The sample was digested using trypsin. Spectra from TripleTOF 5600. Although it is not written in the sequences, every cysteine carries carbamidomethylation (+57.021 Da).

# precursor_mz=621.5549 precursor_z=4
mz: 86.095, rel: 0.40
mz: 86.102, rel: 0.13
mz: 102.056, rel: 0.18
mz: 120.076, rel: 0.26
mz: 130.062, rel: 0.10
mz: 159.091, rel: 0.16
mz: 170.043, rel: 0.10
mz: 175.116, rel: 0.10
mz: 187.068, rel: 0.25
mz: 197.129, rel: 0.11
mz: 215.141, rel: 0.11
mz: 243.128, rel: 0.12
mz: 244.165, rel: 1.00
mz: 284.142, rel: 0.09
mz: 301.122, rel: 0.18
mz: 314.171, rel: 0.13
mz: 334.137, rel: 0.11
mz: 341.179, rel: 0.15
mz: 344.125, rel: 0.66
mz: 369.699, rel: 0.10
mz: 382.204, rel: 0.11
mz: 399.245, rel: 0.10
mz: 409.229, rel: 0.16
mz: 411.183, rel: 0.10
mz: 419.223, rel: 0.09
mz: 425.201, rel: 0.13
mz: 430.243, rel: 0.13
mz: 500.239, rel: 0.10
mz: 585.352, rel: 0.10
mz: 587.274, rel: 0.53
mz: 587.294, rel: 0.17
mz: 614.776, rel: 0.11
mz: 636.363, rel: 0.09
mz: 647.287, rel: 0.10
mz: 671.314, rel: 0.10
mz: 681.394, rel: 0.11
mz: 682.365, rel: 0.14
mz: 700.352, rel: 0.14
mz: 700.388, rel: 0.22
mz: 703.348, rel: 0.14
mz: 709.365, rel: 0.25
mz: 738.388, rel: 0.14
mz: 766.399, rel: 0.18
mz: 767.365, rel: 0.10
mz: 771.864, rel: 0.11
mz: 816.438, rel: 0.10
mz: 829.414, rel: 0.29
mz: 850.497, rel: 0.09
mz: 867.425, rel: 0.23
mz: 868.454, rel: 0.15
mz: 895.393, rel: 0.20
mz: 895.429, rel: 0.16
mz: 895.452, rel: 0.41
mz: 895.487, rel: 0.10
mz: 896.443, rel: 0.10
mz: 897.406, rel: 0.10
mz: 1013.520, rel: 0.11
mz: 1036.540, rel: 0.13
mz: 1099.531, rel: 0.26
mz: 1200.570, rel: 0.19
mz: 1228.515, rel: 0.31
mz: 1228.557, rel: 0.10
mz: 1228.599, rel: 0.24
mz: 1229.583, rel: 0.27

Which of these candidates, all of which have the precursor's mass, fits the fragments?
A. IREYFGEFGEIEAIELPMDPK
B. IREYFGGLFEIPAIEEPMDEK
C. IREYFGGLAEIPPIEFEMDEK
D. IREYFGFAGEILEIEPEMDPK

It is A, IREYFGEFGEIEAIELPMDPK. Per candidate, the matched b and y ions number 11 for A, 3 for B, 2 for C and 4 for D.

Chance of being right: 99%
Fragment matches: immonium L/I = 86.095, immonium E = 102.056, y2 = 244.165, int(IEA) = 314.171, int(FGE) = 334.137, y3-H2O = 341.179, int(PMD) = 344.125, b3-NH3 = 382.204, y5 = 587.294, b10++ = 614.776, b11++ = 671.314, y6-H2O = 682.365, b5 = 709.365, a6 = 738.388, b6 = 766.399, y7 = 829.414, b7 = 895.429, y9 = 1013.520, b9 = 1099.531, a10 = 1200.570, b10 = 1228.557